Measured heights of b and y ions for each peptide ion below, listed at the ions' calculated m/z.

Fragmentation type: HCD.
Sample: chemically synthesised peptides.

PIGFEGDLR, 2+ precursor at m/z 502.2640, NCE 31
> mz: 175.119 | intensity: 70 | label: y1+
> mz: 211.144 | intensity: 19 | label: b2+
> mz: 268.166 | intensity: 11 | label: b3+
> mz: 288.203 | intensity: 100 | label: y2+
> mz: 295.151 | intensity: 1 | label: y5++
> mz: 368.685 | intensity: 3 | label: y6++
> mz: 403.230 | intensity: 8 | label: y3+
> mz: 415.234 | intensity: 2 | label: b4+
> mz: 453.738 | intensity: 2 | label: y8++
> mz: 460.251 | intensity: 27 | label: y4+
> mz: 589.294 | intensity: 14 | label: y5+
> mz: 601.298 | intensity: 1 | label: b6+
> mz: 736.362 | intensity: 5 | label: y6+
> mz: 793.384 | intensity: 90 | label: y7+
> mz: 906.468 | intensity: 21 | label: y8+

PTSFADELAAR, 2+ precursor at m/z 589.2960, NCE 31
> mz: 175.119 | intensity: 100 | label: y1+
> mz: 199.108 | intensity: 73 | label: b2+
> mz: 246.156 | intensity: 19 | label: y2+
> mz: 286.140 | intensity: 18 | label: b3+
> mz: 430.277 | intensity: 15 | label: y4+
> mz: 433.208 | intensity: 3 | label: b4+
> mz: 504.245 | intensity: 7 | label: b5+
> mz: 559.320 | intensity: 27 | label: y5+
> mz: 619.272 | intensity: 6 | label: b6+
> mz: 674.347 | intensity: 42 | label: y6+
> mz: 745.384 | intensity: 56 | label: y7+
> mz: 861.399 | intensity: 1 | label: b8+
> mz: 892.452 | intensity: 49 | label: y8+
> mz: 979.484 | intensity: 79 | label: y9+
> mz: 1003.473 | intensity: 1 | label: b10+
> mz: 1080.532 | intensity: 55 | label: y10+

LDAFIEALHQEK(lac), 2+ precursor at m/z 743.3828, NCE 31
> mz: 110.071 | intensity: 27 | label: imm. H
> mz: 229.118 | intensity: 100 | label: b2+
> mz: 300.155 | intensity: 82 | label: b3+
> mz: 399.211 | intensity: 12 | label: y6++
> mz: 447.224 | intensity: 31 | label: b4+
> mz: 476.235 | intensity: 11 | label: y3+
> mz: 560.308 | intensity: 14 | label: b5+
> mz: 593.809 | intensity: 2 | label: y9++
> mz: 613.294 | intensity: 62 | label: y4+
> mz: 629.327 | intensity: 1 | label: y10++
> mz: 726.378 | intensity: 38 | label: y5+
> mz: 760.388 | intensity: 1 | label: b7+
> mz: 797.415 | intensity: 48 | label: y6+
> mz: 926.458 | intensity: 32 | label: y7+
> mz: 1010.531 | intensity: 9 | label: b9+
> mz: 1039.542 | intensity: 32 | label: y8+
> mz: 1186.610 | intensity: 11 | label: y9+
> mz: 1257.647 | intensity: 3 | label: y10+
> mz: 1267.632 | intensity: 8 | label: b11+
> mz: 1372.674 | intensity: 6 | label: y11+

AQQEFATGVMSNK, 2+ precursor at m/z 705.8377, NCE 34
> mz: 147.113 | intensity: 31 | label: y1+
> mz: 200.103 | intensity: 61 | label: b2+
> mz: 261.156 | intensity: 18 | label: y2+
> mz: 328.162 | intensity: 17 | label: b3+
> mz: 348.188 | intensity: 100 | label: y3+
> mz: 479.228 | intensity: 48 | label: y4+
> mz: 578.297 | intensity: 15 | label: y5+
> mz: 635.318 | intensity: 24 | label: y6+
> mz: 736.366 | intensity: 41 | label: y7+
> mz: 807.403 | intensity: 44 | label: y8+
> mz: 954.471 | intensity: 49 | label: y9+
> mz: 1083.514 | intensity: 26 | label: y10+
> mz: 1211.573 | intensity: 37 | label: y11+

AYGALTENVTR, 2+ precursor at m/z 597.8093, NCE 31
> mz: 175.119 | intensity: 32 | label: y1+
> mz: 235.108 | intensity: 41 | label: b2+
> mz: 276.167 | intensity: 9 | label: y2+
> mz: 292.129 | intensity: 65 | label: b3+
> mz: 309.664 | intensity: 1 | label: y5++
> mz: 360.188 | intensity: 4 | label: y6++
> mz: 363.166 | intensity: 20 | label: b4+
> mz: 375.235 | intensity: 5 | label: y3+
> mz: 416.730 | intensity: 2 | label: y7++
> mz: 452.248 | intensity: 1 | label: y8++
> mz: 476.250 | intensity: 1 | label: b5+
> mz: 489.278 | intensity: 19 | label: y4+
> mz: 562.291 | intensity: 4 | label: y10++
> mz: 577.298 | intensity: 1 | label: b6+
> mz: 618.321 | intensity: 23 | label: y5+
> mz: 706.341 | intensity: 1 | label: b7+
> mz: 719.368 | intensity: 88 | label: y6+
> mz: 832.452 | intensity: 53 | label: y7+
> mz: 903.489 | intensity: 16 | label: y8+
> mz: 919.452 | intensity: 1 | label: b9+
> mz: 960.511 | intensity: 100 | label: y9+
> mz: 1020.500 | intensity: 1 | label: b10+
> mz: 1123.574 | intensity: 2 | label: y10+

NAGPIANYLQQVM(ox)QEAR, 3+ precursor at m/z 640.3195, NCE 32
> mz: 175.119 | intensity: 76 | label: y1+
> mz: 186.087 | intensity: 100 | label: b2+
> mz: 243.109 | intensity: 13 | label: b3+
> mz: 246.156 | intensity: 54 | label: y2+
> mz: 252.132 | intensity: 3 | label: y4++
> mz: 325.650 | intensity: 4 | label: y5++
> mz: 375.199 | intensity: 25 | label: y3+
> mz: 439.213 | intensity: 9 | label: y7++
> mz: 453.246 | intensity: 8 | label: b5+
> mz: 503.257 | intensity: 51 | label: y4+
> mz: 524.283 | intensity: 47 | label: b6+
> mz: 559.785 | intensity: 4 | label: y9++
> mz: 638.326 | intensity: 30 | label: b7+
> mz: 650.293 | intensity: 89 | label: y5+
> mz: 733.856 | intensity: 5 | label: y12++
> mz: 749.361 | intensity: 70 | label: y6+
> mz: 801.389 | intensity: 21 | label: b8+
> mz: 838.925 | intensity: 2 | label: y14++
> mz: 867.436 | intensity: 8 | label: y15++
> mz: 877.420 | intensity: 54 | label: y7+
> mz: 902.954 | intensity: 4 | label: y16++
> mz: 914.473 | intensity: 12 | label: b9+
> mz: 1005.478 | intensity: 54 | label: y8+
> mz: 1042.532 | intensity: 5 | label: b10+
> mz: 1118.562 | intensity: 34 | label: y9+
> mz: 1269.659 | intensity: 1 | label: b12+
> mz: 1281.626 | intensity: 8 | label: y10+
> mz: 1395.669 | intensity: 3 | label: y11+
> mz: 1466.706 | intensity: 6 | label: y12+

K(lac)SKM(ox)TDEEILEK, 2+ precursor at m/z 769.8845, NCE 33
> mz: 147.113 | intensity: 70 | label: y1+
> mz: 276.155 | intensity: 52 | label: y2+
> mz: 389.239 | intensity: 38 | label: y3+
> mz: 502.324 | intensity: 12 | label: y4+
> mz: 519.226 | intensity: 6 | label: b8++
> mz: 562.263 | intensity: 5 | label: y9++
> mz: 908.403 | intensity: 21 | label: b7+
> mz: 1037.446 | intensity: 100 | label: b8+
> mz: 1123.519 | intensity: 20 | label: y9+
> mz: 1150.530 | intensity: 59 | label: b9+
> mz: 1251.614 | intensity: 11 | label: y10+
> mz: 1263.614 | intensity: 28 | label: b10+
> mz: 1392.656 | intensity: 31 | label: b11+

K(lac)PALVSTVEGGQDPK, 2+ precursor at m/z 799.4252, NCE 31
> mz: 147.113 | intensity: 48 | label: y1+
> mz: 244.166 | intensity: 100 | label: y2+
> mz: 298.176 | intensity: 44 | label: b2+
> mz: 359.193 | intensity: 14 | label: y3+
> mz: 369.213 | intensity: 75 | label: b3+
> mz: 415.206 | intensity: 14 | label: y8++
> mz: 482.297 | intensity: 29 | label: b4+
> mz: 487.251 | intensity: 2 | label: y4+
> mz: 499.282 | intensity: 8 | label: b9++
> mz: 556.303 | intensity: 3 | label: b11++
> mz: 581.366 | intensity: 26 | label: b5+
> mz: 601.294 | intensity: 20 | label: y6+
> mz: 615.322 | intensity: 17 | label: y12++
> mz: 668.398 | intensity: 3 | label: b6+
> mz: 730.337 | intensity: 23 | label: y7+
> mz: 769.445 | intensity: 3 | label: b7+
> mz: 829.405 | intensity: 17 | label: y8+
> mz: 868.514 | intensity: 10 | label: b8+
> mz: 930.453 | intensity: 10 | label: y9+
> mz: 1017.485 | intensity: 33 | label: y10+
> mz: 1054.578 | intensity: 2 | label: b10+
> mz: 1116.553 | intensity: 32 | label: y11+
> mz: 1229.637 | intensity: 14 | label: y12+
> mz: 1239.658 | intensity: 2 | label: b12+
> mz: 1300.674 | intensity: 9 | label: y13+
> mz: 1354.685 | intensity: 9 | label: b13+
> mz: 1397.727 | intensity: 9 | label: y14+

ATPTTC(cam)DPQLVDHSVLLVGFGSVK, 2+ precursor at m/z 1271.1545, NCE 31
> mz: 147.113 | intensity: 17 | label: y1+
> mz: 246.181 | intensity: 32 | label: y2+
> mz: 270.145 | intensity: 4 | label: b3+
> mz: 333.213 | intensity: 12 | label: y3+
> mz: 371.193 | intensity: 16 | label: b4+
> mz: 390.235 | intensity: 31 | label: y4+
> mz: 537.303 | intensity: 7 | label: y5+
> mz: 594.325 | intensity: 100 | label: y6+
> mz: 693.393 | intensity: 40 | label: y7+
> mz: 747.298 | intensity: 16 | label: b7+
> mz: 806.477 | intensity: 30 | label: y8+
> mz: 898.009 | intensity: 31 | label: y17++
> mz: 919.561 | intensity: 13 | label: y9+
> mz: 1085.493 | intensity: 3 | label: b10+
> mz: 1086.062 | intensity: 12 | label: y20++
> mz: 1148.568 | intensity: 4 | label: b22++
> mz: 1184.562 | intensity: 12 | label: b11+
> mz: 1185.112 | intensity: 12 | label: y22++
> mz: 1242.720 | intensity: 10 | label: y12+
> mz: 1436.647 | intensity: 7 | label: b13+
> mz: 1456.816 | intensity: 19 | label: y14+
> mz: 1523.679 | intensity: 1 | label: b14+
> mz: 1622.748 | intensity: 3 | label: b15+
> mz: 1735.832 | intensity: 9 | label: b16+
> mz: 1795.011 | intensity: 20 | label: y17+
> mz: 1947.984 | intensity: 11 | label: b18+

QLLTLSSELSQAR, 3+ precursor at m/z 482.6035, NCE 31
> mz: 175.119 | intensity: 14 | label: y1+
> mz: 187.611 | intensity: 1 | label: y3++
> mz: 231.127 | intensity: 5 | label: y4++
> mz: 242.150 | intensity: 10 | label: b2+
> mz: 246.156 | intensity: 12 | label: y2+
> mz: 287.669 | intensity: 4 | label: y5++
> mz: 352.190 | intensity: 1 | label: y6++
> mz: 355.234 | intensity: 8 | label: b3+
> mz: 374.215 | intensity: 20 | label: y3+
> mz: 456.282 | intensity: 12 | label: b4+
> mz: 461.247 | intensity: 100 | label: y4+
> mz: 495.764 | intensity: 1 | label: y9++
> mz: 546.288 | intensity: 1 | label: y10++
> mz: 569.366 | intensity: 5 | label: b5+
> mz: 574.331 | intensity: 47 | label: y5+
> mz: 656.398 | intensity: 2 | label: b6+
> mz: 703.373 | intensity: 11 | label: y6+
> mz: 743.430 | intensity: 1 | label: b7+
> mz: 790.405 | intensity: 10 | label: y7+
> mz: 872.472 | intensity: 4 | label: b8+
> mz: 877.437 | intensity: 5 | label: y8+
> mz: 990.521 | intensity: 1 | label: y9+
> mz: 1091.569 | intensity: 1 | label: y10+

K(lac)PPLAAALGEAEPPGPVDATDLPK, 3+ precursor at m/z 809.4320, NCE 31
> mz: 147.113 | intensity: 15 | label: y1+
> mz: 244.166 | intensity: 29 | label: y2+
> mz: 287.166 | intensity: 1 | label: y5++
> mz: 290.179 | intensity: 1 | label: b5++
> mz: 298.176 | intensity: 5 | label: b2+
> mz: 357.250 | intensity: 11 | label: y3+
> mz: 361.216 | intensity: 4 | label: b7++
> mz: 380.198 | intensity: 1 | label: y7++
> mz: 395.229 | intensity: 4 | label: b3+
> mz: 417.758 | intensity: 13 | label: b8++
> mz: 446.269 | intensity: 13 | label: b9++
> mz: 472.277 | intensity: 1 | label: y4+
> mz: 508.313 | intensity: 4 | label: b4+
> mz: 510.790 | intensity: 3 | label: b10++
> mz: 546.308 | intensity: 4 | label: b11++
> mz: 555.295 | intensity: 15 | label: y11++
> mz: 579.350 | intensity: 6 | label: b5+
> mz: 603.822 | intensity: 100 | label: y12++
> mz: 644.361 | intensity: 11 | label: y6+
> mz: 650.387 | intensity: 17 | label: b6+
> mz: 668.343 | intensity: 3 | label: y13++
> mz: 721.424 | intensity: 24 | label: b7+
> mz: 736.393 | intensity: 1 | label: b15++
> mz: 759.388 | intensity: 8 | label: y7+
> mz: 768.383 | intensity: 1 | label: y15++
> mz: 834.508 | intensity: 17 | label: b8+
> mz: 858.457 | intensity: 4 | label: y8+
> mz: 891.530 | intensity: 13 | label: b9+
> mz: 924.473 | intensity: 2 | label: y19++
> mz: 927.486 | intensity: 1 | label: b19++
> mz: 955.509 | intensity: 3 | label: y9+
> mz: 1012.531 | intensity: 6 | label: y10+
> mz: 1020.572 | intensity: 9 | label: b10+
> mz: 1091.609 | intensity: 5 | label: b11+
> mz: 1109.584 | intensity: 14 | label: y11+
> mz: 1140.592 | intensity: 2 | label: b23++
> mz: 1206.636 | intensity: 38 | label: y12+
> mz: 1220.652 | intensity: 16 | label: b12+
> mz: 1335.679 | intensity: 3 | label: y13+

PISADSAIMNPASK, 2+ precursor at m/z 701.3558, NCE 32
> mz: 147.113 | intensity: 38 | label: y1+
> mz: 211.144 | intensity: 80 | label: b2+
> mz: 234.145 | intensity: 17 | label: y2+
> mz: 298.176 | intensity: 30 | label: b3+
> mz: 305.182 | intensity: 25 | label: y3+
> mz: 402.235 | intensity: 48 | label: y4+
> mz: 484.240 | intensity: 35 | label: b5+
> mz: 516.278 | intensity: 13 | label: y5+
> mz: 517.253 | intensity: 46 | label: y10++
> mz: 552.771 | intensity: 3 | label: y11++
> mz: 571.272 | intensity: 13 | label: b6+
> mz: 596.287 | intensity: 4 | label: y12++
> mz: 642.309 | intensity: 4 | label: b7+
> mz: 647.318 | intensity: 13 | label: y6+
> mz: 760.402 | intensity: 24 | label: y7+
> mz: 831.439 | intensity: 6 | label: y8+
> mz: 918.471 | intensity: 5 | label: y9+
> mz: 1000.477 | intensity: 8 | label: b10+
> mz: 1033.498 | intensity: 26 | label: y10+
> mz: 1097.530 | intensity: 2 | label: b11+
> mz: 1104.535 | intensity: 29 | label: y11+
> mz: 1191.567 | intensity: 100 | label: y12+
> mz: 1255.599 | intensity: 3 | label: b13+
> mz: 1304.651 | intensity: 11 | label: y13+

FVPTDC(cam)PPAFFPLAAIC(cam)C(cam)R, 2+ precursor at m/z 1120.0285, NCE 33
> mz: 175.119 | intensity: 27 | label: y1+
> mz: 495.180 | intensity: 10 | label: y3+
> mz: 608.264 | intensity: 7 | label: y4+
> mz: 679.301 | intensity: 9 | label: y5+
> mz: 750.339 | intensity: 12 | label: y6+
> mz: 760.381 | intensity: 83 | label: y13++
> mz: 960.475 | intensity: 100 | label: y8+
> mz: 1107.544 | intensity: 54 | label: y9+
> mz: 1254.612 | intensity: 36 | label: y10+
> mz: 1325.649 | intensity: 19 | label: y11+
> mz: 1422.702 | intensity: 70 | label: y12+
> mz: 1519.755 | intensity: 91 | label: y13+
> mz: 1679.786 | intensity: 14 | label: y14+